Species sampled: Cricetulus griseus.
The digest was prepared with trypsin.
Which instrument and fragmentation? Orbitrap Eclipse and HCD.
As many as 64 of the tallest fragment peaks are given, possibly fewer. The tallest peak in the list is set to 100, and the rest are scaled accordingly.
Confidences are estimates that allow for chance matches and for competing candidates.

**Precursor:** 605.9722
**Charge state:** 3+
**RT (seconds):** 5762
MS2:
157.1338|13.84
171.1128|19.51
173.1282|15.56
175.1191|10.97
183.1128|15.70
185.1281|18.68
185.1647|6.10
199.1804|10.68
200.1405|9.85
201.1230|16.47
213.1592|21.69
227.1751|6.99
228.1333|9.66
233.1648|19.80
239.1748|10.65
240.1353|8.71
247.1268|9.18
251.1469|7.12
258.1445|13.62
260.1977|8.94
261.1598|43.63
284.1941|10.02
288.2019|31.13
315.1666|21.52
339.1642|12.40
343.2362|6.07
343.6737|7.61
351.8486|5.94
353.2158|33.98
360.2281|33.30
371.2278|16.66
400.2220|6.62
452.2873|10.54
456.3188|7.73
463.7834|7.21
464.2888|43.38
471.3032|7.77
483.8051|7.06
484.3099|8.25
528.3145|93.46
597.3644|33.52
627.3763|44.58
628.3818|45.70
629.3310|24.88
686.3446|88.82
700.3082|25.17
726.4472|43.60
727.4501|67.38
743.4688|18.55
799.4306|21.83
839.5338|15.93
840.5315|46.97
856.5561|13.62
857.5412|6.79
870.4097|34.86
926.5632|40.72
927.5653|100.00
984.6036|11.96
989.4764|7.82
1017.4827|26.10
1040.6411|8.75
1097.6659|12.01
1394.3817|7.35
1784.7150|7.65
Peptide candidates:
1. HINYGDLGFLGPEDLR, probability 0.99
PTMs: none
Formula: C82H122N22O25
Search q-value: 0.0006
Order taken from the database: H1-I2, N3-D6, L7-G8, P12-D14
Peak labels: 175.1191: y1, 251.1469: b2, 288.2019: y2, 315.1666: y5++, 343.6737: y6++, 400.2220: y7++, 629.3310: y5, 686.3446: y6, 700.3082: b6, 799.4306: y7, 870.4097: b8, 1017.4827: b9